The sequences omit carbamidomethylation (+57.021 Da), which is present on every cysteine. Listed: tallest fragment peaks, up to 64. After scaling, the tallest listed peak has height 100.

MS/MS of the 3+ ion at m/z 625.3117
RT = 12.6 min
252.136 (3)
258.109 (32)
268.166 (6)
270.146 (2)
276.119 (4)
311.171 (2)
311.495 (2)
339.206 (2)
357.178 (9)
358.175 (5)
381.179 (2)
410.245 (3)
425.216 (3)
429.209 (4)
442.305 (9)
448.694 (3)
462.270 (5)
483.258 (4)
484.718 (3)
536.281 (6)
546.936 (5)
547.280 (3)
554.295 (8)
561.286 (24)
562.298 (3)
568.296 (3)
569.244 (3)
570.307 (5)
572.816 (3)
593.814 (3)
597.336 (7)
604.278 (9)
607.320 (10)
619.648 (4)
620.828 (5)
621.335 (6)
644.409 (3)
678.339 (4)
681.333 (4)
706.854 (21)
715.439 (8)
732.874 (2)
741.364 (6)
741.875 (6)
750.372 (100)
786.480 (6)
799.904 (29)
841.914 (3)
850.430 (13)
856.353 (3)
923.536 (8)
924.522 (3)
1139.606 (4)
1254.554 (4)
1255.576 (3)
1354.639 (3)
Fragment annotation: {"750.372": "y15 2+", "258.109": "b3-H2O", "799.904": "y16 2+", "706.854": "y14 2+", "850.430": "y17 2+", "442.305": "y4", "357.178": "b4-H2O", "715.439": "y7", "923.536": "y9", "786.480": "y8", "741.364": "y15-H2O 2+", "621.335": "y12 2+ 13C", "570.307": "y11 2+", "462.270": "y9 2+", "620.828": "y12 2+", "276.119": "b3", "1139.606": "y11", "678.339": "y13 2+", "841.914": "y17-NH3 2+", "644.409": "y6"}
Top hit: SSTVSGDTSEHAATTPVVK
ID confidence: confident
Modifications: none; Molecular formula: C77H128N22O32; Calculated mass: 1872.9065 Da; Precursor error: +3.6 ppm; Bond coverage: 12 of 18; Protein match: Glycosyl transferase, group 1 (MXAN_2992, Q1D822); Position in protein: 531-549; Taxon: Myxococcus xanthus; Measured neutral mass: 1872.913 Da; Order not fixed by the main ion series: S9-E10, P16-K19

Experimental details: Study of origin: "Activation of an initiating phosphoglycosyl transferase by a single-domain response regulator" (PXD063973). Organism: Myxococcus xanthus DK 1622. Experimental condition: strain: DK1622 background; material: cells. The peptides come from proteins digested with trypsin. Which instrument and fragmentation? Orbitrap Exploris 480 and HCD.